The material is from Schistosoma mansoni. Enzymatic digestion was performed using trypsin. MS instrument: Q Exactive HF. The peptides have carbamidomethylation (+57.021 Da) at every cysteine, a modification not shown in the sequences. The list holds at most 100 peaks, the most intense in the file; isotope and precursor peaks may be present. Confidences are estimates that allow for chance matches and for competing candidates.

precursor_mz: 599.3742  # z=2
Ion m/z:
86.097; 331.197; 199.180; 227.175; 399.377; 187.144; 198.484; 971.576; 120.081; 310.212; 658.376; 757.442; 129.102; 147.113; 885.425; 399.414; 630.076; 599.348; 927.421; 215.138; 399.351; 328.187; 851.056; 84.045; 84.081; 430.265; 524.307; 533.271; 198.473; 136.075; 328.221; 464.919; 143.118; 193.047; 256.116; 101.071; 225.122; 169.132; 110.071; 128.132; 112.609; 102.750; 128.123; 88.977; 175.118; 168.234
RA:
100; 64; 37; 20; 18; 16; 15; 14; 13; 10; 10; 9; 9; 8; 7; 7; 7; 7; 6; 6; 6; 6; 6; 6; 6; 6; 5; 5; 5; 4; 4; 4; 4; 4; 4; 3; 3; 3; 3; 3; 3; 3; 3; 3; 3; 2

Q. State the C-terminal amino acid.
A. K, that is, lysine.

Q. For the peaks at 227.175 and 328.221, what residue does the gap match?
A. For a gap of 101.046, the match is threonine (T), with residue mass 101.048.

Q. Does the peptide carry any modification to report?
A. Nope.

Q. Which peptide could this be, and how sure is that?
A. {"LLTLVDLVPSK": "99%"}

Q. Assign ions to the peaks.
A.
86.097	imm(L/I)
331.197	y3
199.180	a2
227.175	b2
187.144	internal LT-CO
971.576	y9
310.212	b3-H2O
658.376	y6
757.442	y7
129.102	y1-H2O
147.113	y1
215.138	internal LT
328.187	internal LVD
84.081	imm(K-NH3)
430.265	y4
328.221	b3

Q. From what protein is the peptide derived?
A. Growth factor receptor-bound protein, putative (G4M1G7), residues 153 to 163.

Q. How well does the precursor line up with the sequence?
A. From the calculated m/z, 599.3763, an error of -3.5 ppm follows.

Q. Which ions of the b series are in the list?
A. b2 and b3.